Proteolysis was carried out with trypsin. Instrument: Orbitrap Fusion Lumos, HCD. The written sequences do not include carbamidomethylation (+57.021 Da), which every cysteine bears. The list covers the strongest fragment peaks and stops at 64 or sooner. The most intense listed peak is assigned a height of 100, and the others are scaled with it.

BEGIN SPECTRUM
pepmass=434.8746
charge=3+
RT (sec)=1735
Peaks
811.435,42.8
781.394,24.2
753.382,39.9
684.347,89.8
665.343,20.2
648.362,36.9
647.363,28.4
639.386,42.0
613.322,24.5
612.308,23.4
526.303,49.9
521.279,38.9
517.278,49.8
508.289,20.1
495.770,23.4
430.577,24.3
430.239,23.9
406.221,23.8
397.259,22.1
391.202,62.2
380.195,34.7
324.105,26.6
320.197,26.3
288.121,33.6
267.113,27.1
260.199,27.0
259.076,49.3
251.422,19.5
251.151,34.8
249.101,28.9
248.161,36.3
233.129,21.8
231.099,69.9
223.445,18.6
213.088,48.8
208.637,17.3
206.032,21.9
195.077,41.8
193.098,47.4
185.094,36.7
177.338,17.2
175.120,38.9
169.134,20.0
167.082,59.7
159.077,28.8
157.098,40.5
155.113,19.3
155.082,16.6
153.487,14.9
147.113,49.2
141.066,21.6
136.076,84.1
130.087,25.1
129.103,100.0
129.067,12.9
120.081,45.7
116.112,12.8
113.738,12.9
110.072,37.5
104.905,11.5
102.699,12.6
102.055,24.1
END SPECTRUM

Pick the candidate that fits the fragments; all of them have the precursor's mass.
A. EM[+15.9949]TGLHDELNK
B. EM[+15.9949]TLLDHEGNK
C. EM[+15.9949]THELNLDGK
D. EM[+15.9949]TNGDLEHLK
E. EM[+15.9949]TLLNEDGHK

EM[+15.9949]TNGDLEHLK, candidate D.

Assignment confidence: very strong, 99%
Labelled peaks:
129.103: y1-18
526.303: y4
259.076: b2-18
147.113: y1
213.088: b2-64
811.435: y7
639.386: y5
110.072: imm(H)
380.195: internal LEH
260.199: y2
320.197: y5^2
130.087: y1-17
102.055: a1
406.221: y7^2
397.259: y3
508.289: y4-18